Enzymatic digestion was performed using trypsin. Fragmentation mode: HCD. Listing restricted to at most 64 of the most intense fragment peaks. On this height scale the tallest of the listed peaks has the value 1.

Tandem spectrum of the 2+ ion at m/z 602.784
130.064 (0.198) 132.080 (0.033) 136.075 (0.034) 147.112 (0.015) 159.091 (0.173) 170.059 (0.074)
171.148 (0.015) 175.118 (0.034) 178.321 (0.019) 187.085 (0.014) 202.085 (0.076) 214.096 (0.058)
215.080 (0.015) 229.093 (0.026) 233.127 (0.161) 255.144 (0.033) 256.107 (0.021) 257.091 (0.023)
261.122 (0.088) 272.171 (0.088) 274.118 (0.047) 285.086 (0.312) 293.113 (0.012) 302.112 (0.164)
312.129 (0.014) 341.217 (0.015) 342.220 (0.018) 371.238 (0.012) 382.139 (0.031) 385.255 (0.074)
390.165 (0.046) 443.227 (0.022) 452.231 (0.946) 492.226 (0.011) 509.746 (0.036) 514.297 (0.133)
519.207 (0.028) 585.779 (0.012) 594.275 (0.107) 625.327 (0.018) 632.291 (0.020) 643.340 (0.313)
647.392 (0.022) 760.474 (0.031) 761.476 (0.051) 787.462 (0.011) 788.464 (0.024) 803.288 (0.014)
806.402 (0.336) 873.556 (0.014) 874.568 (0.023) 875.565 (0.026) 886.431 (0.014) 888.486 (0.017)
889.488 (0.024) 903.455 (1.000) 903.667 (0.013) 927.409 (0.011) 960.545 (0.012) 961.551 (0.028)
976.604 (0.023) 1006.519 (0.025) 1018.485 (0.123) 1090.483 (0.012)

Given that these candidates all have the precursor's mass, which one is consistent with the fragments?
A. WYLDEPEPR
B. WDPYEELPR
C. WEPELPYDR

Final answer: B, WDPYEELPR.

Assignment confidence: very high
Annotation: 136.08 = immonium Y; 159.09 = immonium W; 175.12 = y1; 233.13 = internal PY-CO; 255.14 = y2-NH3; 261.12 = internal PY; 272.17 = y2; 274.12 = a2; 293.11 = internal YE; 302.11 = b2; 385.26 = y3; 390.17 = internal PYE; 443.23 = y7-H2O++; 452.23 = y7++; 509.75 = y8++; 514.30 = y4; 519.21 = internal PYEE; 594.28 = prec-NH3++; 625.33 = y5-H2O; 632.29 = internal PYEEL; 643.34 = y5; 806.40 = y6; 886.43 = y7-NH3; 903.46 = y7; 1018.49 = y8